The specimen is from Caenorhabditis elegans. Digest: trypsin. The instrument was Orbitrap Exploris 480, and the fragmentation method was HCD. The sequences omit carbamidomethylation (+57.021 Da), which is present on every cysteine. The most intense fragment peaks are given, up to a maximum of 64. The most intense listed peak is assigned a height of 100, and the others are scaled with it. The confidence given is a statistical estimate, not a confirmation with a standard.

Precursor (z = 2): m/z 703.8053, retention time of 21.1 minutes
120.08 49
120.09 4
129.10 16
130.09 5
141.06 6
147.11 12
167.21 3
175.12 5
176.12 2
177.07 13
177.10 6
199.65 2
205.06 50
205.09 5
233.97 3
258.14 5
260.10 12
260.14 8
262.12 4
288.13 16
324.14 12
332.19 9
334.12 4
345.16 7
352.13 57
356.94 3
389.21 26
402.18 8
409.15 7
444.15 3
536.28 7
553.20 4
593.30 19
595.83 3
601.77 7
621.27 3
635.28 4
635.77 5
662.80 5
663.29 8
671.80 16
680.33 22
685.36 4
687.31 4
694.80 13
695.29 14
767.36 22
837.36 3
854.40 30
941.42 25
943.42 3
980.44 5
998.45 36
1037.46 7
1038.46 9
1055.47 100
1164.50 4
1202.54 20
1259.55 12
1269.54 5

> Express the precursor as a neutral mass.
(m/z − 1.00728) × 2 = 1405.596 Da.

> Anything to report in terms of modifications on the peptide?
Modified: yes (oxidation on M1).

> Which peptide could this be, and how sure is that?
M[+15.9949]GFGGSSSSGFGGQK
Certainty: firm

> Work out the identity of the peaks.
* 120.08 = immonium F
* 129.10 = y1-H2O
* 130.09 = y1-NH3
* 141.06 = b2-CH4SO
* 147.11 = y1
* 177.07 = a2
* 177.10 = internal-GF-CO
* 205.06 = b2
* 205.09 = internal-GF
* 258.14 = y2-NH3
* 262.12 = internal-GFG
* 288.13 = b3-CH4SO
* 324.14 = a3
* 332.19 = y3
* 334.12 = b3-H2O
* 345.16 = b4-CH4SO
* 352.13 = b3
* 389.21 = y4
* 402.18 = b5-CH4SO
* 409.15 = b4
* 536.28 = y5
* 553.20 = b6
* 593.30 = y6
* 601.77 = y13^2
* 621.27 = y14-H2O^2
* 671.80 = p-CH4SO^2
* 680.33 = y7
* 694.80 = p-H2O^2
* 695.29 = p-NH3^2
* 767.36 = y8
* 837.36 = y9-NH3
* 854.40 = y9
* 941.42 = y10
* 980.44 = y11-H2O
* 998.45 = y11
* 1037.46 = y12-H2O
* 1038.46 = y12-H2O+i
* 1055.47 = y12
* 1202.54 = y13
* 1259.55 = y14

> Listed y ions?
y1, y3, y4, y5, y6, y7, y8, y9, y10, y11, y12, y13 and y14.

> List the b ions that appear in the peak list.
b2, b3, b4 and b6.